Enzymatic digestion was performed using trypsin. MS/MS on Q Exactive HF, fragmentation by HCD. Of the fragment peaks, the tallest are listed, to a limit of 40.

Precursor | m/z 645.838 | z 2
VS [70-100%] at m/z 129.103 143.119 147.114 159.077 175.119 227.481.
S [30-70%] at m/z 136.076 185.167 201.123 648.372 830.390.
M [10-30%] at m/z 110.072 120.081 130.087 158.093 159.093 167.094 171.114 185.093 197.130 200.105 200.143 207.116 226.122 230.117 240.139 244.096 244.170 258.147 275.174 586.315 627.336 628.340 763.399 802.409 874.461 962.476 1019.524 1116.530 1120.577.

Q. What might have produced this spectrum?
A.
- AVTGAQDPVAAYK (very high, 99%)

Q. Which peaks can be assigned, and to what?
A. y1-H2O at 129.103, y1-NH3 at 130.087, imm(Y) at 136.076, a2 at 143.119, y1 at 147.114, b2 at 171.114, internal TGA at 230.117, a3 at 244.170, internal VTG at 258.147, y6 at 648.372, y7 at 763.399, y10 at 1019.524, y11 at 1120.577

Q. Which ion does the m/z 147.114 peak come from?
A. That peak, m/z 147.114, is y1: the last residue (K), charge 1+.

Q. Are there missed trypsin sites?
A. Zero.